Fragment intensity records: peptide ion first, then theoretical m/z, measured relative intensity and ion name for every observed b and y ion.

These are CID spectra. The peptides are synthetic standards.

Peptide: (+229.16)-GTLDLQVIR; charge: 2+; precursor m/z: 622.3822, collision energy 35
```text
    175.119;3 = y1
    287.192;4 = b1
    288.203;4 = y2
    387.271;4 = y3
    388.239;9 = b2
    479.290;8 = y8^2+
    501.323;8 = b3
    515.330;3 = y4
    616.350;100 = b4
    628.414;86 = y5
    729.434;8 = b5
    743.441;4 = y6
    856.525;5 = y7
    857.493;27 = b6
    956.561;12 = b7
    957.573;41 = y8
    1069.646;7 = b8
```

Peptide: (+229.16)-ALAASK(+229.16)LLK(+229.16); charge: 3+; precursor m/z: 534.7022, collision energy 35
```text
    301.207;33 = b1
    301.726;5 = y3^2+
    376.276;42 = y1
    414.291;27 = b2
    480.355;9 = y4^2+
    485.328;24 = b3
    489.360;35 = y2
    500.831;37 = b6^2+
    523.871;24 = y5^2+
    556.366;17 = b4
    557.373;53 = b7^2+
    559.389;38 = y6^2+
    594.908;66 = y7^2+
    602.444;24 = y3
    613.915;31 = b8^2+
    643.398;10 = b5
    651.450;100 = y8^2+
    959.702;5 = y4
    1046.734;2 = y5
    1113.740;1 = b7
    1117.771;1 = y6
```

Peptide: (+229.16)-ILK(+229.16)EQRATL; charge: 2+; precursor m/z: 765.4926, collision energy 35
```text
    230.648;10 = y4^2+
    343.254;14 = b1
    456.338;6 = b2
    460.288;4 = y4
    471.823;4 = b4^2+
    535.852;5 = b5^2+
    537.827;3 = y7^2+
    588.346;57 = y5
    594.369;8 = y8^2+
    613.903;46 = b6^2+
    649.421;16 = b7^2+
    699.945;100 = b8^2+
    717.389;7 = y6
    813.596;13 = b3
    942.639;54 = b4
    1070.697;5 = b5
    1074.647;11 = y7
    1187.731;18 = y8
    1226.798;1 = b6
```

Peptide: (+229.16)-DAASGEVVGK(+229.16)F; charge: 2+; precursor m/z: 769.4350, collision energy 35
```text
    345.197;41 = b1
    416.234;31 = b2
    454.276;22 = y6^2+
    487.271;32 = b3
    523.344;20 = y2
    526.303;1 = y8^2+
    574.303;21 = b4
    580.366;77 = y3
    631.325;16 = b5
    679.434;52 = y4
    686.895;100 = b10^2+
    760.367;66 = b6
    778.502;31 = y5
    859.436;62 = b7
    907.545;15 = y6
    958.504;55 = b8
    964.567;36 = y7
    1015.526;17 = b9
    1051.599;51 = y8
    1122.636;31 = y9
    1193.673;42 = y10
```

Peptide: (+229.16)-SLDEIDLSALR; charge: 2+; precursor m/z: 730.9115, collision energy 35
```text
    317.202;6 = b1
    359.240;1 = y3
    430.286;5 = b2
    446.272;3 = y4
    545.313;52 = b3
    559.356;100 = y5
    674.383;22 = y6
    787.440;21 = b5
    902.467;95 = b6
    916.510;41 = y8
    1015.551;6 = b7
    1031.537;9 = y9
    1102.583;5 = b8
    1144.621;7 = y10
    1173.620;5 = b9
    1286.704;7 = b10
```

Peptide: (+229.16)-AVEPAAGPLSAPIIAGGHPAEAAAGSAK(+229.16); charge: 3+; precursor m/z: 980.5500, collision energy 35
```text
    301.207;3 = b1
    376.276;4 = y1
    400.276;6 = b2
    447.313;3 = y2
    529.318;25 = b3
    534.345;3 = y3
    551.309;2 = y10^2+
    591.366;12 = y4
    619.838;4 = y11^2+
    626.371;2 = b4
    648.349;2 = y12^2+
    662.403;11 = y5
    676.860;2 = y13^2+
    697.408;11 = b5
    712.378;3 = y14^2+
    733.441;11 = y6
    768.445;21 = b6
    804.478;15 = y7
    825.467;25 = b7
    873.989;23 = y17^2+
    909.507;5 = y18^2+
    920.020;31 = b18^2+
    922.520;1 = b8
    933.520;7 = y8
    953.023;5 = y19^2+
    968.546;2 = b19^2+
    1004.557;9 = y9
    1035.604;7 = b9
    1058.092;8 = y21^2+
    1068.586;13 = b21^2+
    1086.602;11 = y22^2+
    1101.610;100 = y10
    1104.105;12 = b22^2+
    1122.121;3 = y23^2+
    1122.636;11 = b10
    1139.623;9 = b23^2+
    1157.640;2 = y24^2+
    1175.142;3 = b24^2+
    1193.673;28 = b11
    1203.653;2 = b25^2+
    1206.166;35 = y25^2+
    1238.669;5 = y11
    1270.687;4 = y26^2+
    1282.687;3 = b27^2+
    1295.691;4 = y12
    1320.221;3 = y27^2+
    1352.712;14 = y13
    1403.810;4 = b13
    1423.749;10 = y14
    1516.894;5 = b14
    1536.833;3 = y15
    1587.931;5 = b15
    1644.952;3 = b16
    1701.974;9 = b17
    1746.970;8 = y17
    1839.033;1 = b18
```

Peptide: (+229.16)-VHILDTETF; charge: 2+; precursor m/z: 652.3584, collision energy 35
```text
    267.134;13 = y2
    329.239;2 = b1
    346.736;4 = b4^2+
    396.177;1 = y3
    404.250;12 = b5^2+
    454.774;15 = b6^2+
    466.298;8 = b2
    497.224;6 = y4
    519.295;98 = b7^2+
    569.819;100 = b8^2+
    579.382;18 = b3
    612.251;3 = y5
    692.466;25 = b4
    725.335;4 = y6
    807.493;24 = b5
    838.419;2 = y7
    908.540;9 = b6
    975.478;2 = y8
    1037.583;27 = b7
```

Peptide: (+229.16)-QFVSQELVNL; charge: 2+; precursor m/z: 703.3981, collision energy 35
```text
    246.145;23 = y2
    345.213;8 = y3
    358.229;2 = b1
    458.297;3 = y4
    505.297;3 = b2
    587.340;3 = y5
    604.366;21 = b3
    691.398;5 = b4
    715.398;2 = y6
    802.430;7 = y7
    819.456;8 = b5
    948.499;20 = b6
    1048.567;2 = y9
    1061.583;34 = b7
    1160.651;100 = b8
```

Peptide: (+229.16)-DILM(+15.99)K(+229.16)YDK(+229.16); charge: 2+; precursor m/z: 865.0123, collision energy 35
```text
    345.197;10 = b1
    376.276;100 = y1
    458.281;9 = b2
    491.303;5 = y2
    506.316;3 = y4^2+
    538.333;2 = b5^2+
    571.365;25 = b3
    579.833;2 = y5^2+
    619.865;5 = b6^2+
    636.375;5 = y6^2+
    654.366;14 = y3
    677.378;49 = b7^2+
    692.917;97 = y7^2+
    718.401;7 = b4
    1011.624;13 = y4
    1075.659;7 = b5
    1158.659;6 = y5
    1238.722;4 = b6
    1271.743;6 = y6
    1353.749;96 = b7
    1384.827;8 = y7
```

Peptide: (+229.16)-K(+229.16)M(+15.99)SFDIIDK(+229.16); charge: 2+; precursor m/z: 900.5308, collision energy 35
```text
    359.239;6 = y4^2+
    376.276;100 = y1
    490.287;3 = y6^2+
    491.303;18 = y2
    533.803;5 = y7^2+
    542.299;1 = b5^2+
    587.428;15 = b1
    604.387;7 = y3
    655.383;5 = b7^2+
    712.897;27 = b8^2+
    717.471;60 = y4
    734.464;5 = b2
    821.496;24 = b3
    832.498;5 = y5
    968.564;3 = b4
    979.566;2 = y6
    1066.598;8 = y7
    1083.591;49 = b5
    1196.675;5 = b6
    1213.634;9 = y8
    1309.759;8 = b7
    1424.786;77 = b8
```